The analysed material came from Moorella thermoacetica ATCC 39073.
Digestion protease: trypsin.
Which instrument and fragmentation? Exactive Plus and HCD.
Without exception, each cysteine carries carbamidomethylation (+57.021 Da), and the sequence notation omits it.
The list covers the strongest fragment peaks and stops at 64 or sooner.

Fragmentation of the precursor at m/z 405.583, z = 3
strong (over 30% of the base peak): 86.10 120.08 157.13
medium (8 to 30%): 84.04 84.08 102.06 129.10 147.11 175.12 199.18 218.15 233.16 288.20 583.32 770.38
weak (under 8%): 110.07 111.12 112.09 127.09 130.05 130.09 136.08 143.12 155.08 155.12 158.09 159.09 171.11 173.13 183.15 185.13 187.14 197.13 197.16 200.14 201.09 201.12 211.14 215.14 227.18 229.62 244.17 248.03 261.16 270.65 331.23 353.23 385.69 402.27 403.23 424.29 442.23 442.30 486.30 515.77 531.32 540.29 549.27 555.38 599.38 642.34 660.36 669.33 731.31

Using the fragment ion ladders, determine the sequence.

The uncharged mass of the precursor at m/z 405.583 (3+) is 1213.727 Da.

y series read C-terminus first; origin at water plus a proton (19.018):
y1 147.11: +128.09 = K
y2 218.15: +71.04 = A
y3 331.23: +113.08 = L/I
y4 402.27: +71.04 = A
y5 531.32: +129.05 = E
y6 660.36: +129.04 = E
Delta (MH+ - last y): 554.37 = a gap of unknown composition

For the b series, read from the N-terminus and start from a proton (1.007):
b 442.30: +441.29 = a gap of unknown composition
b 555.38: +113.08 = L/I

Sequence with mass gaps: [gap 441.29]LEEALAK. I and L are not distinguished.

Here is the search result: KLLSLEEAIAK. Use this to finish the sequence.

441.29: KLLS, 441.295 by calculation
Total: 1213.728 Da calculated, 1213.727 Da from the precursor.

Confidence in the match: 99%
Annotation: immonium E-H2O at 84.04, immonium K-NH3 at 84.08, immonium L/I at 86.10, immonium E at 102.06, y1-H2O at 129.10, y1-NH3 at 130.09, y1 at 147.11, y2-H2O at 200.14, y2-NH3 at 201.12, y2 at 218.15, y3 at 331.23, y4 at 402.27, b4-H2O at 424.29, b4 at 442.30, y5 at 531.32, b5 at 555.38, y6-H2O at 642.34, y6 at 660.36
Probable co-eluting peptide: ALFLTEHLDR (3+, m/z 405.56): y1 at 175.12, b2 at 185.13, y3 at 403.23, y4 at 540.29, y5 at 669.33, y6 at 770.38